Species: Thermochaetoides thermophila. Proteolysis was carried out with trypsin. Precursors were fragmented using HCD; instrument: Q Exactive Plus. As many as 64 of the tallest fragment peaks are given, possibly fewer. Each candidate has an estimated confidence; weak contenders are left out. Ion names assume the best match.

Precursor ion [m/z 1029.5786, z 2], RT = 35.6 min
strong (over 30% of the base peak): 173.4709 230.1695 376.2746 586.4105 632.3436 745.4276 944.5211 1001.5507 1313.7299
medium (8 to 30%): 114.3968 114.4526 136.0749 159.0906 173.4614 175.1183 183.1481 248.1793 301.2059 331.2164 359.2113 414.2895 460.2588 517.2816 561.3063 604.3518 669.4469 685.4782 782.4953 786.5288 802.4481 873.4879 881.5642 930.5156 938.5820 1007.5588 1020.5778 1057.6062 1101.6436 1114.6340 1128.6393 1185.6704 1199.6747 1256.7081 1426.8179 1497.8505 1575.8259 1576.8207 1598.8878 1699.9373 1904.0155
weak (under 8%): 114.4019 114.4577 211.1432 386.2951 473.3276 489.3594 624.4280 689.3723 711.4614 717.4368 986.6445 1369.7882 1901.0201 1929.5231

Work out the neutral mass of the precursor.
Subtract 1.00728 from the m/z and multiply the result by 2: 2057.143 Da.

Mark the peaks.
175.1183 -> y1 +R, 517.2816 -> y4 +GVW, 689.3723 -> y6 +AT, 930.5156 -> y9 +AGL, 1001.5507 -> y10 +A, 1114.6340 -> y11 +I, 1185.6704 -> y12 +A, 1313.7299 -> y14 +GA, 1426.8179 -> y15 +L, 1497.8505 -> y16 +A, 1699.9373 -> y18 +TT, 359.2113 -> b1 +[+229.1629]-E, 460.2588 -> b2 +T, 561.3063 -> b3 +T, 632.3436 -> b4 +A, 745.4276 -> b5 +L, 802.4481 -> b6 +G, 873.4879 -> b7 +A, 944.5211 -> b8 +A, 1057.6062 -> b9 +I, 1128.6393 -> b10 +A, 1199.6747 -> b11 +A, 1256.7081 -> b12 +G, 1369.7882 -> b13 +L, 1598.8878 -> b16 +ATG, 331.2164 -> a1, 604.3518 -> a4, 717.4368 -> a5, 1020.5778 -> p-H2O^2, 159.0906 -> immonium W, 230.1695 -> tag ion

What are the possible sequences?
[+229.1629]-ETTALGAAIAAGLATGVWR
Probability correct: 0.99

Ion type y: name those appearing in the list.
y1, y4, y6, y9, y10, y11, y12, y14, y15, y16 and y18.

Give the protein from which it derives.
glycerol kinase (CTHT_0042250, G0SAG9, Chaetomium thermophilum), residues 511 to 529.

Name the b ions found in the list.
b1, b2, b3, b4, b5, b6, b7, b8, b9, b10, b11, b12, b13 and b16.

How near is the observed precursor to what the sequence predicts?
Calc. m/z 1029.5809, error -2.2 ppm.